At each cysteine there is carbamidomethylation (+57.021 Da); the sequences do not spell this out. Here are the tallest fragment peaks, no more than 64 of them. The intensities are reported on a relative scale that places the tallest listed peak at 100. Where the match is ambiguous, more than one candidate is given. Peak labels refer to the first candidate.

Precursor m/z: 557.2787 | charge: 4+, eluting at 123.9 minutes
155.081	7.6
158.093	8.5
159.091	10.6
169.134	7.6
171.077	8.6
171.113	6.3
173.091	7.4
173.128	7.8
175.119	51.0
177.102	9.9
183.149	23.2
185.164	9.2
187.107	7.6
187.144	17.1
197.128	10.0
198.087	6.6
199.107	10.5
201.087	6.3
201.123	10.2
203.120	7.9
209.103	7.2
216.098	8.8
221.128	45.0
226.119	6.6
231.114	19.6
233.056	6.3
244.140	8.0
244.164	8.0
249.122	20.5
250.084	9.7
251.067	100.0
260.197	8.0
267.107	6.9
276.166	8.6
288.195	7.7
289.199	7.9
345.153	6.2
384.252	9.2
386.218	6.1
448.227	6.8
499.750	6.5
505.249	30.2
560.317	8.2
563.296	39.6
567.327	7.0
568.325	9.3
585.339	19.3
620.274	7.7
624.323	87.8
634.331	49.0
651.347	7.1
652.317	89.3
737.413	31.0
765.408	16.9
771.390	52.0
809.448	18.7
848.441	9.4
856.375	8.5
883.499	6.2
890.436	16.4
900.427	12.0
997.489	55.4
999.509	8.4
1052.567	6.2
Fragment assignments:
y1 +R: 175.12
y5: 563.30
y6 +A: 634.33
y7 +H: 771.39
y8 +E: 900.43
y9 +P: 997.49
b2 +SR: 244.14
b4 +GF: 448.23
b5 +G: 505.25
b6 +F: 652.32
b7 +I: 765.41
y1-NH3: 158.09
b8-H2O: 848.44
a6: 624.32
Top hit: SRGFGFITFTNPEHASVAMR via the M+1 peak
Certainty: 0.90
Mods: none | Theoretical neutral mass: 2224.0848 Da | Matched intensity: 45% | Cleavages seen: 11 of 19 | Protein match: RNA-binding protein 3 (RBM3, P98179) | Residues: 46-65 | Measured neutral mass: 2225.086 Da (M+1 peak)

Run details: The sample material stems from Homo sapiens. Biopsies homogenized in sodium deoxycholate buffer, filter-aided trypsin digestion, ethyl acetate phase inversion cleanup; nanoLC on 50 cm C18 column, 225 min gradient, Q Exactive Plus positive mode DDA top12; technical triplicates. Sample conditions: material: colon mucosa biopsy; clinical group: rheumatoid arthritis, gastrointestinal healthy; method: label-free LC-MS/MS, Q Exactive Plus, positive DDA. Proteins were subjected to digestion with trypsin. Fragmentation mode: HCD.